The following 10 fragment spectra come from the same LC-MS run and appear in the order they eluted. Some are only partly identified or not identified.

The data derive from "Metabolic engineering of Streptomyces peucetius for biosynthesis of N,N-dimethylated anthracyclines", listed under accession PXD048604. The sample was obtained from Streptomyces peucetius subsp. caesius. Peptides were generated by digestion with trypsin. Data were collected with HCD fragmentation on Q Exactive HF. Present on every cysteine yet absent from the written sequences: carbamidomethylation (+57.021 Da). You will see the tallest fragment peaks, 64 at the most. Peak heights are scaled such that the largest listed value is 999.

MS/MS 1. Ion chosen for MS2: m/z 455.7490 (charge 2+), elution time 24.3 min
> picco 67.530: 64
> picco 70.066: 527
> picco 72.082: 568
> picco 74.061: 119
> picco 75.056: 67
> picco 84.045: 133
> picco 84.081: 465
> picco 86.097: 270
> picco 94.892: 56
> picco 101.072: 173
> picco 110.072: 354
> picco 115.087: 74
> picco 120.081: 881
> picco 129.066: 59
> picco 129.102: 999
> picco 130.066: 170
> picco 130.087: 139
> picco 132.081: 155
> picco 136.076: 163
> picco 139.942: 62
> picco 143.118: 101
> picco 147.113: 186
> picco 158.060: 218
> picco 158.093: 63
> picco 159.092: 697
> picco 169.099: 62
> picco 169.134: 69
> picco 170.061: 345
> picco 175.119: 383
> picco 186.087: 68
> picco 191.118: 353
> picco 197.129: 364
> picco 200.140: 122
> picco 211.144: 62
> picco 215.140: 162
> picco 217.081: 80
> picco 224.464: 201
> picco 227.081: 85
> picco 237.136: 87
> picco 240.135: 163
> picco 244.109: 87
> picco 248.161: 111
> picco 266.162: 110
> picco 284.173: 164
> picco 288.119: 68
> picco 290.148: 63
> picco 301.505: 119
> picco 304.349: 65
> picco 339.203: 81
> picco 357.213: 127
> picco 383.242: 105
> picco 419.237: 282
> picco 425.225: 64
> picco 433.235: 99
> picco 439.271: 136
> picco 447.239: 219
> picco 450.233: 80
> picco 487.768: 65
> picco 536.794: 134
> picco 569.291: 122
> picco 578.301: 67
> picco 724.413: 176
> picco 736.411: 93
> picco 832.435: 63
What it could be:
  WGANVVHK (prob. 85%)
Modifications: none | From protein: Ribonuclease J (rnj, A0ABY6IE70) | Protein's organism: Streptomyces peucetius | Neutral mass: 909.483 Da
Annotation:
ion	m/z
y1-18	129.10
W immonium	159.09
V immonium	72.08
K-17 immonium	84.08
H immonium	110.07
p-17^2+	447.24
y1	147.11
y7	724.41
y2	284.17
y1-17	130.09
y2-18	266.16
y3	383.24
b2	244.11

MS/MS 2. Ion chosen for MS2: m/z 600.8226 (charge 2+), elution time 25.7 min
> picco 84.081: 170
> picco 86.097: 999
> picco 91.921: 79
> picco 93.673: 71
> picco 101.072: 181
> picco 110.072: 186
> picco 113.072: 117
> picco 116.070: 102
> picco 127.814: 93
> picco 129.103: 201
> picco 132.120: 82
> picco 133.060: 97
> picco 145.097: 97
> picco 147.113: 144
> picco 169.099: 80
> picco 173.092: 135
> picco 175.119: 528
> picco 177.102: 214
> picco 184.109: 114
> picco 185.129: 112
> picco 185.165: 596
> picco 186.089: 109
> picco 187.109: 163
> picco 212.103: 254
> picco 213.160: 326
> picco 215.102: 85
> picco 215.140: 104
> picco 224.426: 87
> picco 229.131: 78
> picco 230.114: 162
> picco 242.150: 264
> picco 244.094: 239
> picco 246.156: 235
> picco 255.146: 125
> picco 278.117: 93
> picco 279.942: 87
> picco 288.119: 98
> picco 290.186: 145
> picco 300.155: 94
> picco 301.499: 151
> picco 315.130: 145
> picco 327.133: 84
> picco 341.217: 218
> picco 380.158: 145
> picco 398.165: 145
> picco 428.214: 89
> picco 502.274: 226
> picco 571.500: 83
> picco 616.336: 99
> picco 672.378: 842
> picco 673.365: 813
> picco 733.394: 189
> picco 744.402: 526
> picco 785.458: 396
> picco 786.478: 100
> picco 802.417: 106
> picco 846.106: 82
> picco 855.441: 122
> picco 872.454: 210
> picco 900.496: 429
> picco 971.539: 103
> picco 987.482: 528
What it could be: unidentified
Neutral mass: 1199.631 Da

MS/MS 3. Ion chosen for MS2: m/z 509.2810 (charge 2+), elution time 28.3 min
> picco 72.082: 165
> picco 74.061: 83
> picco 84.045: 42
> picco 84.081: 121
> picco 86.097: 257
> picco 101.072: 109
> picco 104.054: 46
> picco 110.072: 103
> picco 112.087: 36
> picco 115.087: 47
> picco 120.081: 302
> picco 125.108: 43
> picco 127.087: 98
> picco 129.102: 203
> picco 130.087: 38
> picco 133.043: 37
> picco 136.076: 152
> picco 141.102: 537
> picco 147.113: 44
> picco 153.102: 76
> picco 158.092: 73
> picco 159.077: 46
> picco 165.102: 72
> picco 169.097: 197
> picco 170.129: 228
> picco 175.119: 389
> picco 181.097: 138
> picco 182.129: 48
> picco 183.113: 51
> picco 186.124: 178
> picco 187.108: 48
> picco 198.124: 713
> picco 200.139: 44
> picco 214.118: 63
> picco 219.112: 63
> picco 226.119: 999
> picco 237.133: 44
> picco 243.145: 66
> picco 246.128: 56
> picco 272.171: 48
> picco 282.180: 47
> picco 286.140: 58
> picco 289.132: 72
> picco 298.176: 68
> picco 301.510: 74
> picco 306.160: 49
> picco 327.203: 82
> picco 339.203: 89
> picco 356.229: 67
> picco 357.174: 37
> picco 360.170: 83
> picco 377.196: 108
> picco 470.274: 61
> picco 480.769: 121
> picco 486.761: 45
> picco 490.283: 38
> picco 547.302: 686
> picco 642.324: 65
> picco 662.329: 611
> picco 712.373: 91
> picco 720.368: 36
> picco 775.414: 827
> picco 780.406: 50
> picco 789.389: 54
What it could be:
  GKGITAEWR (prob. 40%)
Neutral mass: 1016.547 Da
Annotation:
ion	m/z
b3-17	226.12
y6	775.41
y5	662.33
y1	175.12
L/I immonium	86.10
b2-17	169.10
b2	186.12
y8^2+	480.77
K-17 immonium	84.08
b4-17	339.20
T immonium	74.06
y1-17	158.09
b4	356.23
b3	243.15
E-18 immonium	84.05
R-17 immonium	112.09

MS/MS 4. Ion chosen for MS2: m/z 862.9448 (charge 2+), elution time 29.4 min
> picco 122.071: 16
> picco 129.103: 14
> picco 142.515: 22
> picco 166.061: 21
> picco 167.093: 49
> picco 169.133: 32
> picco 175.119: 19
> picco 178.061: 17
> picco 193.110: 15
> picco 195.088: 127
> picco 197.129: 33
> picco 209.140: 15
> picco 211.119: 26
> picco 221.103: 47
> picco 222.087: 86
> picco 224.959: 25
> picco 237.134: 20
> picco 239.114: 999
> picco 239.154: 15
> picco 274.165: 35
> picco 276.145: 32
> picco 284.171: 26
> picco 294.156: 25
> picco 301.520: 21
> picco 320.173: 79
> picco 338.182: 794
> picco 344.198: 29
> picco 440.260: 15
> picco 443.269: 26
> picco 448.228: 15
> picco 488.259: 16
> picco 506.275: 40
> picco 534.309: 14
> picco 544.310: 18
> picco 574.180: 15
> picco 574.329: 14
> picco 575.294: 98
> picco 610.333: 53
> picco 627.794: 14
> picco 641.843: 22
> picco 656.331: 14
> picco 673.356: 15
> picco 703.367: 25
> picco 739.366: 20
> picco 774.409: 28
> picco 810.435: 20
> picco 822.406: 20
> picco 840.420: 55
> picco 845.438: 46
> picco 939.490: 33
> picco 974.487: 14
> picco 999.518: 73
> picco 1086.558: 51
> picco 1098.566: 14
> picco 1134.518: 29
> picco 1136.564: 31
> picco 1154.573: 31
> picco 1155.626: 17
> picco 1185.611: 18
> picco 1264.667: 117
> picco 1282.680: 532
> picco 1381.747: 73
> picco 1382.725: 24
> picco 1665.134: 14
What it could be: no confident match
Neutral mass: 1723.875 Da

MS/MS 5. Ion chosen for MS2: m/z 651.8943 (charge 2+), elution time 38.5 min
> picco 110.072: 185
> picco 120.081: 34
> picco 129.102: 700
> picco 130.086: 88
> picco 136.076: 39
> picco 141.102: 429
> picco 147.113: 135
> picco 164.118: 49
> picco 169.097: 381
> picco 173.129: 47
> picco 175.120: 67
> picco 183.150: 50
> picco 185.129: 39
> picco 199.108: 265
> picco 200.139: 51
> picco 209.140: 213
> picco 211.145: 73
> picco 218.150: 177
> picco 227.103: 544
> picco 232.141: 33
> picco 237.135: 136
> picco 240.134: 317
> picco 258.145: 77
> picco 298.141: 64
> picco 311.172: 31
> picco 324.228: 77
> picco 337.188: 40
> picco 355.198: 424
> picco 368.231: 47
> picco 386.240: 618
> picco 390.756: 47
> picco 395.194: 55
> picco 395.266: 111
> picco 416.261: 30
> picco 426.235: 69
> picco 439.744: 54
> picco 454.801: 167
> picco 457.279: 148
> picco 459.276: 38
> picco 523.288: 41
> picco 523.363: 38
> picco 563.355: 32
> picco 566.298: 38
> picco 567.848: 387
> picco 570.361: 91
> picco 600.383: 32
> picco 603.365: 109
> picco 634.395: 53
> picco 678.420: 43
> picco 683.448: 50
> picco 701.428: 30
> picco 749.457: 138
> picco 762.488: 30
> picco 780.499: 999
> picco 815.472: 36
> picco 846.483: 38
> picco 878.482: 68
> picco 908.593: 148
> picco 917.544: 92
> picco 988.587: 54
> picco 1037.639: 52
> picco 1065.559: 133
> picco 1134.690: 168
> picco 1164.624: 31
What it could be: no peptide assigned
Neutral mass: 1301.774 Da

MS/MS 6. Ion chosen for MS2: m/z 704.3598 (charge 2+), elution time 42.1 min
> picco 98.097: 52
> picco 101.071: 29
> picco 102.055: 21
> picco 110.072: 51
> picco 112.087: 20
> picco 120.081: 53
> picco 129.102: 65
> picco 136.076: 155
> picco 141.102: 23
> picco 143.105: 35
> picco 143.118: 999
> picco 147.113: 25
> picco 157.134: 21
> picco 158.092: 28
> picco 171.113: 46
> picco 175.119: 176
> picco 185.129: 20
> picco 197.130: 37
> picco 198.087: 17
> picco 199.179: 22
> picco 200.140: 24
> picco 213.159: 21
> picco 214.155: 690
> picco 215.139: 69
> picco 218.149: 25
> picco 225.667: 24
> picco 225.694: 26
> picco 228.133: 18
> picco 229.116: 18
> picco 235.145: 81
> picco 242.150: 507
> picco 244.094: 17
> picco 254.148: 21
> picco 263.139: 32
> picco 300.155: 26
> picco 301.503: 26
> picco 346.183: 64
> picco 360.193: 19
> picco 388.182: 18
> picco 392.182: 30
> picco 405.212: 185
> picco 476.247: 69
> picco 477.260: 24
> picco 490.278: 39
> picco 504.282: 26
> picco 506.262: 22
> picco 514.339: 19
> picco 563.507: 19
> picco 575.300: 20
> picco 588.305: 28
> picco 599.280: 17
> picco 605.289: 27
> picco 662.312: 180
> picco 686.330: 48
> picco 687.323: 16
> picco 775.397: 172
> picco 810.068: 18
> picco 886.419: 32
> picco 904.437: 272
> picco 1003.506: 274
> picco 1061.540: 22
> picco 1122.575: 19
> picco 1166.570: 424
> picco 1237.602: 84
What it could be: no peptide assigned
Neutral mass: 1406.705 Da

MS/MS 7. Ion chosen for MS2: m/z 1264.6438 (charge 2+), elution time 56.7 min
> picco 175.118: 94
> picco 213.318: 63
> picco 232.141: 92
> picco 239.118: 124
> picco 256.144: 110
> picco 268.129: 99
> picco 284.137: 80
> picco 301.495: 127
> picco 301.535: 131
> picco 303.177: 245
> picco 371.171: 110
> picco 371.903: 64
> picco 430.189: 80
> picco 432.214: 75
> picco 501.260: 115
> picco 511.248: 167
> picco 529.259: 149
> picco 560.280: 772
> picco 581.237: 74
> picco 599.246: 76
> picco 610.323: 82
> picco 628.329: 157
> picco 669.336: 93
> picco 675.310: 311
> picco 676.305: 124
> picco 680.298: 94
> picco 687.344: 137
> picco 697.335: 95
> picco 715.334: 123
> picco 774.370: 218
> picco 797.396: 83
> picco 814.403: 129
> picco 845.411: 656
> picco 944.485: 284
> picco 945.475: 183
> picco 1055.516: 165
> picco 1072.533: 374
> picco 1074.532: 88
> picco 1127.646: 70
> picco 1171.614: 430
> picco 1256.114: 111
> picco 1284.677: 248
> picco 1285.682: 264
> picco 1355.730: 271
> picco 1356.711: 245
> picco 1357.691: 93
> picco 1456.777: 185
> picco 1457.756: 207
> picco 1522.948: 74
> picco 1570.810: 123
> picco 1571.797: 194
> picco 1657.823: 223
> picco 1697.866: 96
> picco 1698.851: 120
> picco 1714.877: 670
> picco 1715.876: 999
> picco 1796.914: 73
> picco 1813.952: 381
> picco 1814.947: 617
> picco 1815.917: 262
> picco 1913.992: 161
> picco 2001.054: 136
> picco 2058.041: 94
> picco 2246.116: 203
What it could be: unassigned
Neutral mass: 2527.273 Da

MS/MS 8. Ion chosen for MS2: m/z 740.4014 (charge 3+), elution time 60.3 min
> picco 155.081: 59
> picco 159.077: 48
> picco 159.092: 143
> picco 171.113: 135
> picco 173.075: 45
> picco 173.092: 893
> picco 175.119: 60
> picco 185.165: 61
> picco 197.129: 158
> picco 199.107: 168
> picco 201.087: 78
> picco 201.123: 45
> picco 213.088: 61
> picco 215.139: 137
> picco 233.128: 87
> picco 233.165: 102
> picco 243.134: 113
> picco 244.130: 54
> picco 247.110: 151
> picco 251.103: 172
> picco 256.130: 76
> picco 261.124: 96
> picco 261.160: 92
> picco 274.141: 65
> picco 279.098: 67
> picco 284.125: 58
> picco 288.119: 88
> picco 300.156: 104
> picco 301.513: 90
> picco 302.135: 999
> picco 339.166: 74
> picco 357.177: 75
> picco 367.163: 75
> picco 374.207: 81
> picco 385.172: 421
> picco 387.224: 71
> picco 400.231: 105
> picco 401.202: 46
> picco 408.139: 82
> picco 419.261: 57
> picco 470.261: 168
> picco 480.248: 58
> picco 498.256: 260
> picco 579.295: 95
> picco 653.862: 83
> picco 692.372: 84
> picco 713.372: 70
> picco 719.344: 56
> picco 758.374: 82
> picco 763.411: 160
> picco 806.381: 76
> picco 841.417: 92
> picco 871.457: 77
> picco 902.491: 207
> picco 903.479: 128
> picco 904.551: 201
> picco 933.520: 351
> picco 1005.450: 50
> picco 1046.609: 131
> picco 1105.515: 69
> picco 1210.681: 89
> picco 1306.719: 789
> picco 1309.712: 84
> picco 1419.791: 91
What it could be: no reliable match
Neutral mass: 2218.182 Da

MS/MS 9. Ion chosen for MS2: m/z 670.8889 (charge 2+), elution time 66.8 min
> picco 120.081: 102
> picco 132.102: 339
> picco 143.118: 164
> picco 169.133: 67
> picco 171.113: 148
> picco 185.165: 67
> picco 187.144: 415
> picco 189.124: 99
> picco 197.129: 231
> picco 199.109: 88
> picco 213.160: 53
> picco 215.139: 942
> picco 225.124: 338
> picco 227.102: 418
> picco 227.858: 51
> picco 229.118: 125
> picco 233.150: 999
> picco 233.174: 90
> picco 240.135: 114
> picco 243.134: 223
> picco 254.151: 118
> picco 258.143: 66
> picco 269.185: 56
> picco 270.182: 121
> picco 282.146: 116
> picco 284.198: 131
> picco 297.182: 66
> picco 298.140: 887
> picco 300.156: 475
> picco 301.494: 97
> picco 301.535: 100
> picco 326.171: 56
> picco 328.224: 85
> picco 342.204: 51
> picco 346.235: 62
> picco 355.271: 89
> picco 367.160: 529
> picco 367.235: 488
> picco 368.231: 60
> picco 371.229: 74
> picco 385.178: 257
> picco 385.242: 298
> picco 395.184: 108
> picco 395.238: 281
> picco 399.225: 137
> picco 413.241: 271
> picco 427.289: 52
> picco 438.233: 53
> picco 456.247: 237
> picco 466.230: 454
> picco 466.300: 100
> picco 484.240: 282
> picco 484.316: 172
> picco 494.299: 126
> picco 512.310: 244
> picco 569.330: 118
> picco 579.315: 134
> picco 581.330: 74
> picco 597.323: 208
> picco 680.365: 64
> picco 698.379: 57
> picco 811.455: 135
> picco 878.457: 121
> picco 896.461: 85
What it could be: none found
Neutral mass: 1339.763 Da

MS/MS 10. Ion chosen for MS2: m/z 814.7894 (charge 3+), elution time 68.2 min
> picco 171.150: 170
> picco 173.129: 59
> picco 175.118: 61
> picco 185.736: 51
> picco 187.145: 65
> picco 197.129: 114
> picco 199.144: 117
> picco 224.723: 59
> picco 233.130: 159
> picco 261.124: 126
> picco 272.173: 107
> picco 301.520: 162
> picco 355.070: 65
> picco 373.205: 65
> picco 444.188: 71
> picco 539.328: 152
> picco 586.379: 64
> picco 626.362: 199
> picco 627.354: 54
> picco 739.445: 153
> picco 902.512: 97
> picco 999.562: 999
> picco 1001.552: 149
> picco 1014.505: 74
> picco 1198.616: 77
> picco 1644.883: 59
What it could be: none found
Neutral mass: 2441.346 Da